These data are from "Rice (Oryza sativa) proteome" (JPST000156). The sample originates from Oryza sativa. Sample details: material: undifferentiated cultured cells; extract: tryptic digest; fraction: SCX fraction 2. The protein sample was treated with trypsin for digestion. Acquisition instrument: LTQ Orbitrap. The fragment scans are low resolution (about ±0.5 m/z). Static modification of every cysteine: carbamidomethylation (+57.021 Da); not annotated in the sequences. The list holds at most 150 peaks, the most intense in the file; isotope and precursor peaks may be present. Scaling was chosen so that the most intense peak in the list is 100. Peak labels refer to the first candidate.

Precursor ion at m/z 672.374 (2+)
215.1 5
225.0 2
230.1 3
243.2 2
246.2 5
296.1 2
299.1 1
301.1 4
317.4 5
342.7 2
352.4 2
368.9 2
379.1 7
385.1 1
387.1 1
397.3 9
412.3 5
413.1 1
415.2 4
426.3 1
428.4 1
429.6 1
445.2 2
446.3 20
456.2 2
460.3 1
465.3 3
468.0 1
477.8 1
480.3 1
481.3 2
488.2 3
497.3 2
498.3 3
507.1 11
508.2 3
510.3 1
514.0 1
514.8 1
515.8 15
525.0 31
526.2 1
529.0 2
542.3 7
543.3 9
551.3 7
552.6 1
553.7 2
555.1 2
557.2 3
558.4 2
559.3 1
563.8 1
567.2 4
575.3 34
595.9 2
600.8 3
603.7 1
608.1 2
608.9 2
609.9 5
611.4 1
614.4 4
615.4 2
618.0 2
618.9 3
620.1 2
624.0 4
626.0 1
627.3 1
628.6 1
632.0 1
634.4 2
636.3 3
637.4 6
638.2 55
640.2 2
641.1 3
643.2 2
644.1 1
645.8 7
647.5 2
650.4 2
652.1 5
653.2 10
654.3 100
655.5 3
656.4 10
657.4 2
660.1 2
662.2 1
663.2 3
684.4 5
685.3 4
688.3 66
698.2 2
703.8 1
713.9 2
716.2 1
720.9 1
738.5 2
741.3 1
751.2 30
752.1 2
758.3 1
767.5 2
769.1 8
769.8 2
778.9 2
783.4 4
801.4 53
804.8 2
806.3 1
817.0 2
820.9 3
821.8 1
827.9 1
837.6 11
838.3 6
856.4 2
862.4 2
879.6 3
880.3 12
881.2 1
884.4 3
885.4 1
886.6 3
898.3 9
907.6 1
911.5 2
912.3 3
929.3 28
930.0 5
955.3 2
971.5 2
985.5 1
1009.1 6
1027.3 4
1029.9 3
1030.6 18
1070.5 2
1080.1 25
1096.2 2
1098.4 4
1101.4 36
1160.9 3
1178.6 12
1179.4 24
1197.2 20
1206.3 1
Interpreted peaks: y2 246.2, y4 446.3, y5 575.3, y6 688.3, y7 801.4, y8 929.3, y9 1030.6, y9²⁺ 515.8, y10 1101.4, b4 415.2, b5 543.3, b6 656.4, b7 769.1, b8 898.3, y5-H2O 557.2, y7-H2O 783.4, y8-H2O 911.5, b3-H2O 296.1, b4-H2O 397.3, b5-H2O 525.0, b6-H2O 638.2, b8-H2O 880.3, b11-H2O 1179.4, a2 215.1, b6 iso1 657.4, b8-H2O iso1 881.2
Leading candidate: ELATQILEEAVK (99%)
Monoisotopic mass: 1342.7344 Da
Observed mass: 1342.733 Da
Residues whose order the peaks leave open: E1-L2, E9-A10, V11-K12